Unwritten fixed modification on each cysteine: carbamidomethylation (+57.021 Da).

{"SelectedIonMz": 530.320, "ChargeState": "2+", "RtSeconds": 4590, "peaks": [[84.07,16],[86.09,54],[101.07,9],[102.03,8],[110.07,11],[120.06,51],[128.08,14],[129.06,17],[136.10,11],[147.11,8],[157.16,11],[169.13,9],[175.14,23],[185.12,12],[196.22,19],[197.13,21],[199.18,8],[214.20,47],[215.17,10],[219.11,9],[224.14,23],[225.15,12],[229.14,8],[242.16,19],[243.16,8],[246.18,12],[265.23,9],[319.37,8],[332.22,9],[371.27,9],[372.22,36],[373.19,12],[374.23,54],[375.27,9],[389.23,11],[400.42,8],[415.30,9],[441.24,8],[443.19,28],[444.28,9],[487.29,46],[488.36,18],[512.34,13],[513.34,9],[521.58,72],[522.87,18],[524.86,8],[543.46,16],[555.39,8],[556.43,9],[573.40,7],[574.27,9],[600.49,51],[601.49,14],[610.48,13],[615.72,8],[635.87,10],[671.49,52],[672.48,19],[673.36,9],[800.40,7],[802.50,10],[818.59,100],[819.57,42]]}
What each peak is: 175.14 -> y1, 246.18 -> y2, 374.23 -> y4, 487.29 -> y5, 600.49 -> y6, 671.49 -> y7, 818.59 -> y8, 242.16 -> b2, 389.23 -> b3, 573.40 -> b5, 157.16 -> y1-H2O, 229.14 -> y2-NH3, 800.40 -> y8-H2O, 224.14 -> b2-H2O, 371.27 -> b3-H2O, 372.22 -> b3-NH3, 443.19 -> b4-NH3, 555.39 -> b5-H2O, 101.07 -> a1, 214.20 -> a2, 521.58 -> p-H2O++, 86.09 -> immonium L/I, 120.06 -> immonium F, 373.19 -> b3-NH3 isotope, 375.27 -> y4 isotope, 444.28 -> b4-NH3 isotope, 488.36 -> y5 isotope, 601.49 -> y6 isotope, 672.48 -> y7 isotope, 819.57 -> y8 isotope
First choice: QLFALLGAAR
How sure: 0.99
Other possibilities: none close
Elemental formula: C49H82N14O12 | From protein: CRAL/TRIO domain-containing protein (TGME49_297180, S8FEB8) | Position in protein: 596-605 | Organism: Toxoplasma gondii | Measured neutral mass: 1058.625 Da | Residues whose order the peaks leave open: Q1-L2, G7-A8

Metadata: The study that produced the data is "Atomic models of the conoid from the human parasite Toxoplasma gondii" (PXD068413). The origin of the sample is Toxoplasma gondii. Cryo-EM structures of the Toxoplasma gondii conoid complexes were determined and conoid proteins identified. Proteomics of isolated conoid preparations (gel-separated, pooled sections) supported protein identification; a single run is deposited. Isolated conoid preparation run on 12% Bis-Tris SDS-PAGE, lanes cut into three sections and pooled, in-gel trypsin digestion; 2 h gradient on C18 CSH nanocolumn, Orbitrap Eclipse OT-IT-HCD. Cleaved with trypsin. Mass spectrometer: Orbitrap Eclipse. MS2 resolution: low (0.5 m/z tolerance).